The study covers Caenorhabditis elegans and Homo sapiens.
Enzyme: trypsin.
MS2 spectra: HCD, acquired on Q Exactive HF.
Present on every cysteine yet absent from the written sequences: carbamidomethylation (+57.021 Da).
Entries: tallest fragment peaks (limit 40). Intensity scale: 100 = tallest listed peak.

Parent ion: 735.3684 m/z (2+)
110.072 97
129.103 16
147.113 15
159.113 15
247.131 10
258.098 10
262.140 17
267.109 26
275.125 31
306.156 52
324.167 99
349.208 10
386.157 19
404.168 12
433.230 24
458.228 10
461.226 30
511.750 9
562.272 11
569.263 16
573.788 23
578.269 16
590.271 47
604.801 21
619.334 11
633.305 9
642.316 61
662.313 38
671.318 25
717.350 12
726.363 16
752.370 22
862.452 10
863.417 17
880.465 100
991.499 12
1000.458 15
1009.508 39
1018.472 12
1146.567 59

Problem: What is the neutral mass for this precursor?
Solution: M = (m/z − 1.00728) × 2 = 1468.722 Da.

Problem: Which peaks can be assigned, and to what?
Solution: 147.113 = y1 +K | 262.140 = y2 +D | 880.465 = y7 | 1009.508 = y8 +E | 1146.567 = y9 +H | 573.788 = y9++ | 642.316 = y10++ +H | 324.167 = b3 +SVH | 461.226 = b4 +H | 590.271 = b5 +E | 604.801 = b10++ | 662.313 = b11++ +D | 129.103 = y1-H2O | 862.452 = y7-H2O | 991.499 = y8-H2O | 306.156 = b3-H2O | 159.113 = a2 | 433.230 = a4 | 562.272 = a5 | 726.363 = prec-H2O++ | 247.131 = internal HH-CO | 267.109 = internal HE | 275.125 = internal HH | 386.157 = internal HHE-H2O | 404.168 = internal HHE | 619.334 = internal PHRLD | 110.072 = immonium H

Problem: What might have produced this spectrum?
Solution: SVHHEPHRLDDK
Match probability: 99%
Close rivals: none found

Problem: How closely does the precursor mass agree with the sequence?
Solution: The theoretical m/z is 735.3658, which gives an error of +3.5 ppm.